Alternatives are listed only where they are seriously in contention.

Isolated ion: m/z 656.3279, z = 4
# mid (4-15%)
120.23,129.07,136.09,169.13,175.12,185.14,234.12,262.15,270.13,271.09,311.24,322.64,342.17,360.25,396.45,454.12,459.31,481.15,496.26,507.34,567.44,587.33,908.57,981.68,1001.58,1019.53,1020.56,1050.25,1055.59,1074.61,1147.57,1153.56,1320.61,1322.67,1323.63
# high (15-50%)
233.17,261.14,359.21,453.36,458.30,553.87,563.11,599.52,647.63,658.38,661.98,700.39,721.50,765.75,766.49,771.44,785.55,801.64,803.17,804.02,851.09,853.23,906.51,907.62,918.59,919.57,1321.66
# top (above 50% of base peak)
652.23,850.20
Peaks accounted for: {"y1": 175.12, "y2": 262.15, "y3": 359.21, "y4": 458.30, "y5": 587.33, "y6": 658.38, "y7": 771.44, "y8": 918.59, "y9": 1055.59, "y15++": 850.20, "y15+++": 567.44, "y16++": 907.62, "y18+++": 700.39, "y20+++": 765.75, "y21+++": 803.17, "b15++": 853.23, "y3-NH3": 342.17, "b3-H2O": 311.24, "b5-H2O": 507.34, "b8-NH3": 906.51, "b9-NH3": 1019.53, "y11-H2O++ or y16-H2O+++": 599.52, "p-H2O++++": 652.23, "immonium F": 120.23, "y3 isotope": 360.25, "y4 isotope": 459.31, "y8 isotope": 919.57, "b9-NH3 isotope": 1020.56}
Plausible peptides:
#1 QSLPVHFNIQQDCGHFLAEVPSR (confident)
Modifications: none
Monoisotopic mass: 2621.2809 Da
Bonds covered: 14 of 22
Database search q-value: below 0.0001
Protein match: Inactive tyrosine-protein kinase PEAK1 (Peak1, Q69Z38)
Precursor neutral mass: 2621.282 Da

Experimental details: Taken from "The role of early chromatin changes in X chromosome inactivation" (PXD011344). Sample origin: Mus musculus. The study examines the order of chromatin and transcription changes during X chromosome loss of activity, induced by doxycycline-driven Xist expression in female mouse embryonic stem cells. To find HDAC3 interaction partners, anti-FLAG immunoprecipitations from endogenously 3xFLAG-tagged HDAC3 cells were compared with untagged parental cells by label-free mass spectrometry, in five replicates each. Experimental condition: strain: TX1072 female embryonic stem cell line or derived clone; material: embryonic stem cell nuclear extract; extract: anti-FLAG immunoprecipitation, on-bead digest. Protein cleavage by trypsin. Instrument: Orbitrap Fusion; fragmentation: HCD. Fragment tolerance: 0.5 m/z.